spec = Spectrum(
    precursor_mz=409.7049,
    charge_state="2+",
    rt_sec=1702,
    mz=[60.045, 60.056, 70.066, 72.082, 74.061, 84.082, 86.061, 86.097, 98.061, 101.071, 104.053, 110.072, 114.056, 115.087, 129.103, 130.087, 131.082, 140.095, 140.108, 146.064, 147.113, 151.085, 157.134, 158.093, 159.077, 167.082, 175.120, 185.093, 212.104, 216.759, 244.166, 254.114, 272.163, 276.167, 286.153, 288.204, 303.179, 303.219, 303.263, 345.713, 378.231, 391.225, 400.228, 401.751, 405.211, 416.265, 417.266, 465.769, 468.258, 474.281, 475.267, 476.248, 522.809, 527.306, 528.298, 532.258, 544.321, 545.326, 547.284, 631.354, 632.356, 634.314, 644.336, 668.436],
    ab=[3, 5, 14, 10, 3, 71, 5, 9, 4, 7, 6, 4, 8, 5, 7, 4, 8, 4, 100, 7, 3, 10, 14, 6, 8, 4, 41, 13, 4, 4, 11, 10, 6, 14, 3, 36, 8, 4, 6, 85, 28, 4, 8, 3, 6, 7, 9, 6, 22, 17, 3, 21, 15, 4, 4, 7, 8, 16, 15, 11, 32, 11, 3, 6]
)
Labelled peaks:
y1: 175.120
y2: 276.167
y3: 405.211
y4: 476.248
y5: 547.284
y6: 634.314
b1: 114.056
b2: 185.093
y1-NH3: 158.093
b2-H2O: 167.082
b3-H2O: 254.114
a1: 86.061
immonium S: 60.045
immonium T: 74.061
Peptide call: [Acetyl]-AASAAETR, 0.99
Modifications: acetylation on the N-terminus; Precursor mass error: +2.7 ppm; Intensity explained: 19%; Bonds covered: 7 of 7; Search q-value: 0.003

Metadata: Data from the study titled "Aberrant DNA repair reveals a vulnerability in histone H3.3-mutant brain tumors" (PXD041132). This sample is of Homo sapiens origin. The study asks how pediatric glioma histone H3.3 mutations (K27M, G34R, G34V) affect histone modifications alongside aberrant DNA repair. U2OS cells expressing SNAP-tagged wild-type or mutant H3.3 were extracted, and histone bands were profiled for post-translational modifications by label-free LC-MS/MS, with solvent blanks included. The digestion used trypsin. Spectra from Q Exactive HF, fragmentation method HCD.